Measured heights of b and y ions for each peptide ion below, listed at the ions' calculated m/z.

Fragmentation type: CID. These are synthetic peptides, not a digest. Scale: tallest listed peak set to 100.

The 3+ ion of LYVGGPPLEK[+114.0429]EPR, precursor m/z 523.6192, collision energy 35
272.172 : 3.0 [y2+]
277.155 : 13.0 [b2+]
376.223 : 3.0 [b3+]
540.296 : 4.0 [y8++]
568.807 : 4.0 [y9++]
597.317 : 31.0 [y10++]
646.852 : 100.0 [y11++]
649.343 : 1.0 [b11++]
728.383 : 4.0 [y12++]

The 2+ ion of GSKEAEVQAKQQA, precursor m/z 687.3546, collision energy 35
273.156 : 1.0 [b3+]
346.172 : 5.0 [y3+]
386.719 : 2.0 [y7++]
402.198 : 8.0 [b4+]
473.235 : 4.0 [b5+]
474.267 : 18.0 [y4+]
486.759 : 2.0 [y9++]
514.772 : 46.0 [b10++]
545.304 : 27.0 [y5+]
578.801 : 7.0 [b11++]
602.278 : 19.0 [b6+]
615.328 : 20.0 [y11++]
642.831 : 100.0 [b12++]
658.844 : 2.0 [y12++]
673.363 : 17.0 [y6+]
701.346 : 17.0 [b7+]
772.431 : 19.0 [y7+]
829.405 : 21.0 [b8+]
900.442 : 14.0 [b9+]
901.474 : 24.0 [y8+]
972.511 : 13.0 [y9+]
1028.537 : 25.0 [b10+]
1101.553 : 10.0 [y10+]
1156.596 : 13.0 [b11+]

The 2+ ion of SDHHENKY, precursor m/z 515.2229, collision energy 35
182.081 : 7.0 [y1+]
310.176 : 7.0 [y2+]
340.125 : 5.0 [b3+]
414.193 : 100.0 [y6++]
424.219 : 60.0 [y3+]
471.707 : 6.0 [y7++]
477.184 : 5.0 [b4+]
553.262 : 11.0 [y4+]
606.227 : 16.0 [b5+]
690.321 : 16.0 [y5+]
720.270 : 7.0 [b6+]
848.365 : 7.0 [b7+]

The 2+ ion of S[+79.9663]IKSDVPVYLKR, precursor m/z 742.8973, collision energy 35
281.090 : 1.0 [b2+]
303.214 : 7.0 [y2+]
355.660 : 7.0 [b6++]
388.245 : 2.0 [y6++]
404.186 : 4.0 [b7++]
409.185 : 12.0 [b3+]
416.298 : 18.0 [y3+]
437.779 : 3.0 [y7++]
495.293 : 9.0 [y8++]
496.217 : 10.0 [b4+]
535.252 : 3.0 [b9++]
538.809 : 21.0 [y9++]
579.361 : 18.0 [y4+]
602.856 : 100.0 [y10++]
611.244 : 24.0 [b5+]
655.841 : 4.0 [b11++]
659.398 : 92.0 [y11++]
678.430 : 28.0 [y5+]
710.312 : 40.0 [b6+]
775.482 : 92.0 [y6+]
807.365 : 1.0 [b7+]
874.551 : 48.0 [y7+]
906.433 : 2.0 [b8+]
989.578 : 21.0 [y8+]
1069.497 : 4.0 [b9+]
1076.610 : 75.0 [y9+]
1182.581 : 2.0 [b10+]
1204.705 : 1.0 [y10+]
1310.676 : 6.0 [b11+]

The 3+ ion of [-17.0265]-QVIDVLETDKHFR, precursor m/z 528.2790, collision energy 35
294.174 : 2.0 [y4++]
322.187 : 3.0 [y2+]
324.192 : 7.0 [b3+]
402.212 : 10.0 [y6++]
439.219 : 18.0 [b4+]
459.246 : 8.0 [y3+]
466.733 : 16.0 [y7++]
523.275 : 12.0 [y8++]
538.287 : 4.0 [b5+]
572.809 : 41.0 [y9++]
587.341 : 4.0 [y4+]
630.323 : 100.0 [y10++]
631.325 : 15.0 [b11++]
651.371 : 2.0 [b6+]
686.865 : 20.0 [y11++]
702.368 : 1.0 [y5+]
803.416 : 2.0 [y6+]

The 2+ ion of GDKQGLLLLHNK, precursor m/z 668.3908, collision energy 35
261.156 : 22.0 [y2+]
300.161 : 3.0 [b6++]
301.151 : 6.0 [b3+]
369.237 : 4.0 [y6++]
398.215 : 27.0 [y3+]
413.245 : 3.0 [b8++]
425.779 : 3.0 [y7++]
429.209 : 24.0 [b4+]
454.290 : 2.0 [y8++]
469.787 : 3.0 [b9++]
486.231 : 5.0 [b5+]
511.299 : 38.0 [y4+]
518.319 : 26.0 [y9++]
538.317 : 8.0 [b10++]
582.367 : 100.0 [y10++]
595.338 : 30.0 [b11++]
599.315 : 18.0 [b6+]
624.383 : 43.0 [y5+]
639.880 : 23.0 [y11++]
712.399 : 24.0 [b7+]
737.467 : 46.0 [y6+]
825.483 : 31.0 [b8+]
850.551 : 13.0 [y7+]
907.572 : 74.0 [y8+]
938.567 : 32.0 [b9+]
1035.631 : 39.0 [y9+]
1075.626 : 37.0 [b10+]
1163.726 : 2.0 [y10+]
1189.669 : 10.0 [b11+]

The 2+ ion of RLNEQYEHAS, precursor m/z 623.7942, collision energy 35
270.192 : 1.0 [b2+]
314.146 : 4.0 [y3+]
443.188 : 2.0 [y4+]
513.278 : 6.0 [b4+]
535.754 : 100.0 [b8++]
545.744 : 2.0 [y9++]
571.273 : 77.0 [b9++]
606.252 : 10.0 [y5+]
641.337 : 5.0 [b5+]
804.400 : 7.0 [b6+]
933.442 : 28.0 [b7+]
1070.501 : 2.0 [b8+]

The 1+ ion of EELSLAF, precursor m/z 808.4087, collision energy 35
259.092 : 2.0 [b2+]
372.177 : 8.0 [b3+]
459.209 : 18.0 [b4+]
572.293 : 54.0 [b5+]
643.330 : 100.0 [b6+]

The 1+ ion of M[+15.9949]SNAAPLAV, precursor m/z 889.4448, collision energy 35
349.118 : 1.0 [b3+]
399.260 : 63.0 [y4+]
420.155 : 6.0 [b4+]
470.297 : 11.0 [y5+]
491.192 : 51.0 [b5+]
541.334 : 4.0 [y6+]
588.245 : 3.0 [b6+]
655.377 : 10.0 [y7+]
701.329 : 44.0 [b7+]
742.409 : 4.0 [y8+]
772.366 : 100.0 [b8+]

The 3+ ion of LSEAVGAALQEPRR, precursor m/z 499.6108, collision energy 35
175.119 : 2.0 [y1+]
201.123 : 15.0 [b2+]
330.166 : 3.0 [b3+]
343.191 : 2.0 [y5++]
399.733 : 7.0 [y6++]
401.203 : 10.0 [b4+]
428.273 : 6.0 [y3+]
435.251 : 8.0 [y7++]
548.815 : 35.0 [y10++]
557.293 : 2.0 [b6+]
584.333 : 37.0 [y11++]
628.330 : 3.0 [b7+]
648.855 : 100.0 [y12++]
685.374 : 2.0 [y5+]
692.371 : 40.0 [y13++]
699.367 : 6.0 [b8+]